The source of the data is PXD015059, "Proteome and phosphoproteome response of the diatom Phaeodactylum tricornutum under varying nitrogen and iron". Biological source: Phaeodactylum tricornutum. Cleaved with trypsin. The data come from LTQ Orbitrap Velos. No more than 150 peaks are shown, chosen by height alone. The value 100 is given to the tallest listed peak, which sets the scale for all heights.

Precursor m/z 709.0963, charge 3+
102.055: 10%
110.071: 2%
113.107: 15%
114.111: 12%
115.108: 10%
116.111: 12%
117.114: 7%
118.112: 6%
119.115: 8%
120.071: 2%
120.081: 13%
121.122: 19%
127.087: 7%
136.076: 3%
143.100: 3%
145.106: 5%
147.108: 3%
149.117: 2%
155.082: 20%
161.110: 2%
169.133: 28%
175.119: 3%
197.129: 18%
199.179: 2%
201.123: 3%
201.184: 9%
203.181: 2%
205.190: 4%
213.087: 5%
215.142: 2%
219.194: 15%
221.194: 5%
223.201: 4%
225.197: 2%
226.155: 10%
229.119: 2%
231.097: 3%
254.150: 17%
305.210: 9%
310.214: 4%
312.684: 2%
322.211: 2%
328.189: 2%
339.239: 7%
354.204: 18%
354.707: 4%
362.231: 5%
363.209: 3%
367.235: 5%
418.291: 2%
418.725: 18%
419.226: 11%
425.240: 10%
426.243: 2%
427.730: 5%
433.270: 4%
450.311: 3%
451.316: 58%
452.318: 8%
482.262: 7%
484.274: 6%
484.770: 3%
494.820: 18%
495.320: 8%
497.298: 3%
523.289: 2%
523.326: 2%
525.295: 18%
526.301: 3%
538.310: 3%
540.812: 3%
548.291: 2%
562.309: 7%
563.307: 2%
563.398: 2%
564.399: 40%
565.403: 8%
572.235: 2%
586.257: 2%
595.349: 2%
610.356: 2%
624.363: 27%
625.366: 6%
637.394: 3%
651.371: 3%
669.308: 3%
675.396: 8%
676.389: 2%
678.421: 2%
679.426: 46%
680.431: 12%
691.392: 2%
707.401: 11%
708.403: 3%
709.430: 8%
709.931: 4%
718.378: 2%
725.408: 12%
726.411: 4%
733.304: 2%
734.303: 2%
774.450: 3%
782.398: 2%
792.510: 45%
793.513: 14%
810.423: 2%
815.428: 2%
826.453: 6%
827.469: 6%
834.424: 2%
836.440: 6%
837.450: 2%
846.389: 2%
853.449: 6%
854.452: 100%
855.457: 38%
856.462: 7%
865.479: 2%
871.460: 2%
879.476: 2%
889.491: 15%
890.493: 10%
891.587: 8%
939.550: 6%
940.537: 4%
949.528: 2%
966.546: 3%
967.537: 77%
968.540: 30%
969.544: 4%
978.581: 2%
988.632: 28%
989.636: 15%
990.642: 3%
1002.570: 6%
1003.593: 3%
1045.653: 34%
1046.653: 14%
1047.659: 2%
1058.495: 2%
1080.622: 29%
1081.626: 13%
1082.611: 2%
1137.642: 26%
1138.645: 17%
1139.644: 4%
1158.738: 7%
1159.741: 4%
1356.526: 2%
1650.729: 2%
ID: (itraq8)-GYVTQ(deam)IIGPVLDIK(itraq8) (99%)
Modified residues: an iTRAQ 8-plex tag on the N-terminus, deamidation on Q5 and an iTRAQ 8-plex tag on K14; Elemental formula: C85[13C]14H165N21[15N]2O27; Calculated monoisotopic mass: 2124.2656 Da; Bonds covered: 13 of 13; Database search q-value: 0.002; Source protein: ATP synthase subunit beta, chloroplastic (atpB, A0T0D2); Protein positions: 9-22; Species: Phaeodactylum tricornutum; Order not fixed by the main ion series: none
Ion assignments: 854.452 b5, 967.537 b6, 451.316 y1, 679.426 y3, 792.510 y4, 564.399 y2, 855.457 b5 isotope, 1045.653 y7, 968.540 b6 isotope, 1080.622 b7, 988.632 y6, 169.133 int(PV-CO), 624.363 b3, 1137.642 b8, 155.082 int(GP), 121.122 reporter, 197.129 int(PV), 525.295 b2, 494.820 y6++, 254.150 int(GPV), 1138.645 b8 isotope, 113.107 reporter, 989.636 y6 isotope, 1046.653 y7 isotope, 793.513 y4 isotope, 1081.626 b7 isotope, 114.111 reporter, 116.111 reporter, 680.431 y3 isotope, 725.408 b4, 707.401 b4-H2O, 115.108 reporter, 425.240 int(PVLD), 305.210 intact tag, 565.403 y2 isotope, 495.320 y6++ isotope, 119.115 reporter, 891.587 y5, 452.318 y1 isotope, 127.087 int(GP-CO), 856.462 b5 2nd isotope, 117.114 reporter, 1158.738 y8, 836.440 b5-H2O, 625.366 b3 isotope, 118.112 reporter, 826.453 a5, 367.235 int(IGPV), 213.087 int(TQ(deam)-H2O), 362.231 b1, 969.544 b6 2nd isotope, 310.214 int(PVL), 1139.644 b8 2nd isotope, 1159.741 y8 isotope, 726.411 b4 isotope, 990.642 y6 2nd isotope, 497.298 a2, 201.123 int(VT), 526.301 b2 isotope, 231.097 int(TQ(deam)), 708.403 b4-H2O isotope, 136.076 imm. Y, 426.243 int(PVLD) isotope, 229.119 int(LD), 523.326 y7++, 949.528 b6-H2O, 837.450 b5-H2O isotope, 1047.659 y7 2nd isotope